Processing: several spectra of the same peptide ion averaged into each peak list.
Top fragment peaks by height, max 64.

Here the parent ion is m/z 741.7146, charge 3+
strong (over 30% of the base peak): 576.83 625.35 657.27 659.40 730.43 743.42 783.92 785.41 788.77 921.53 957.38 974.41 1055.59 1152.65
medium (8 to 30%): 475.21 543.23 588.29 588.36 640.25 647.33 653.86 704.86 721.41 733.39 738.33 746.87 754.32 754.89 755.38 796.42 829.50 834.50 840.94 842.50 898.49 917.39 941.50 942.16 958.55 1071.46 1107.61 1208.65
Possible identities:
1. LDANENPYGPPPEVAAALGSLK 0.99
Molecular formula: C99H155N25O33 | Matched intensity: 59% | Order not shown by the fragments: L1-E5, A17-K22
Annotated peaks:
543.23	b5
576.83	y12^2+
588.36	y6
625.35	y13^2+
640.25	b6-NH3
653.86	y14^2+
657.27	b6
659.40	y7
730.43	y8
754.32	b7
783.92	y16^2+
829.50	y9
840.94	y17^2+
917.39	b8
957.38	b9-NH3
958.55	y10
974.41	b9
1055.59	y11
1071.46	b10
1152.65	y12

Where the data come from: The sample is from Zea mays. The data were collected using CID fragmentation.